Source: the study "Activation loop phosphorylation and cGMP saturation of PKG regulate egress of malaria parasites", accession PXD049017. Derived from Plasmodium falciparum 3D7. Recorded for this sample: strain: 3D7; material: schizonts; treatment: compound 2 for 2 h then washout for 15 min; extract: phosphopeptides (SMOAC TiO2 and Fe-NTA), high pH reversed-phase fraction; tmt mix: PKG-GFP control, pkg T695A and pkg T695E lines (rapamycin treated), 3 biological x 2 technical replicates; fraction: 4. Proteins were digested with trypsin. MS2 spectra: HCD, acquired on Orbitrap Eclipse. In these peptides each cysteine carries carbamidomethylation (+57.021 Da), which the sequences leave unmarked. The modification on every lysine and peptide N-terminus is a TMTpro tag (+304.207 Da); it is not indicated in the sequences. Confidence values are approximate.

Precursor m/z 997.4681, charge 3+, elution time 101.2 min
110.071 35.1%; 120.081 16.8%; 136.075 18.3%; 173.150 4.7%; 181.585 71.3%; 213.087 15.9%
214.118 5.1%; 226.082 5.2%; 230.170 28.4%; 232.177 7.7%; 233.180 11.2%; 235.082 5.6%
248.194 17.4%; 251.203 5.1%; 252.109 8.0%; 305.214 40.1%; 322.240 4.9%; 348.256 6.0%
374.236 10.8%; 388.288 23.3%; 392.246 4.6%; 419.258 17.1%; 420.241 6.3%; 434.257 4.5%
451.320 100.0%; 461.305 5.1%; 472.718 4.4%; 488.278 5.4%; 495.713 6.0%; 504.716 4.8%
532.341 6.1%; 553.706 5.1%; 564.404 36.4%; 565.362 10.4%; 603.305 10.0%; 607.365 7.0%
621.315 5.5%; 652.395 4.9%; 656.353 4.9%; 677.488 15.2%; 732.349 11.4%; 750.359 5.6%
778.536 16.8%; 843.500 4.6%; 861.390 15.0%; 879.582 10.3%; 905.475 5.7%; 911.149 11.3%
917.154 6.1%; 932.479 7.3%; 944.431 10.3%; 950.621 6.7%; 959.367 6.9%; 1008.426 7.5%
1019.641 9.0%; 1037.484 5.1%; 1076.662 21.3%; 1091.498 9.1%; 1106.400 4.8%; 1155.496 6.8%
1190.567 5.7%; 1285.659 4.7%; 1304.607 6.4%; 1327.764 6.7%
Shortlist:
* S(ph)NDEEM(ox)FVNVNHGS(ph)ATTLLK - 0.99
Modifications: phosphorylation on S1, oxidation on M6 and phosphorylation on S14
Precursor mass error: +1.1 ppm
Share of listed intensity explained: 50%
Backbone bonds with an ion: 9 of 19
Species: Plasmodium falciparum
Precursor neutral mass: 2989.382 Da
Annotation: [(451.320, "y1"), (305.214, "whole tag"), (564.404, "y2"), (110.071, "immonium H"), (1076.662, "y8-H3PO4"), (778.536, "y4"), (120.081, "immonium F"), (677.488, "y3"), (861.390, "b5-H3PO4"), (732.349, "b4-H3PO4"), (879.582, "y5"), (603.305, "b3-H3PO4"), (1019.641, "y7-H3PO4"), (252.109, "internal NH"), (1008.426, "b6-H3PO4"), (607.365, "y9-H3PO4++"), (959.367, "b5"), (1155.496, "b7-H3PO4"), (1327.764, "y10-H3PO4"), (950.621, "y6"), (488.278, "b2-H3PO4"), (214.118, "internal VN"), (656.353, "y9++"), (1106.400, "b6")]